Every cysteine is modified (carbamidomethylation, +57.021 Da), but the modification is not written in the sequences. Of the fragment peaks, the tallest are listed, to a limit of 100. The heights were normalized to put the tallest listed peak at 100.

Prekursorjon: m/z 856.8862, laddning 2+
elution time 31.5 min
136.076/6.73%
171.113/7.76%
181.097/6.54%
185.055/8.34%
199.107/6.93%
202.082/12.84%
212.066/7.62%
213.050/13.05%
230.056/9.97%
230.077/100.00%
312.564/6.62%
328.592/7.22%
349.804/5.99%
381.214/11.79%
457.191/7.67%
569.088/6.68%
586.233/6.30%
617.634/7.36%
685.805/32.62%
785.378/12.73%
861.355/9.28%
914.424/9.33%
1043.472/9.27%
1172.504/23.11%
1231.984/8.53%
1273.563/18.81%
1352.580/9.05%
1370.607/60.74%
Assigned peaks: y3 +AYK (381.214); y6 +QFE (785.378); y7 +E (914.424); y8 +E (1043.472); y9 +E (1172.504); y10 +T (1273.563); y11 +P (1370.607); y11^2+ (685.805); b2 +DN (230.077); y11-H2O (1352.580); b2-H2O (212.066); b2-NH3 (213.050); a2 (202.082); internal-PT-CO (171.113); internal-PT-H2O (181.097); internal-PT (199.107); internal-PTEE (457.191); internal-PTEEE (586.233); imm Y (136.076)
Suggested sequence: DNLPTEEEQFEAYK
Estimated confidence: 99%
Elemental formula: C75H109N17O29 | Theoretical neutral mass: 1711.7577 Da | Mass error: +0.1 ppm | Cleavages seen: 8 of 13 | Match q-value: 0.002

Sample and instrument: The peptides result from digestion with trypsin. Mass spectrometer Q Exactive HF, fragmentation HCD.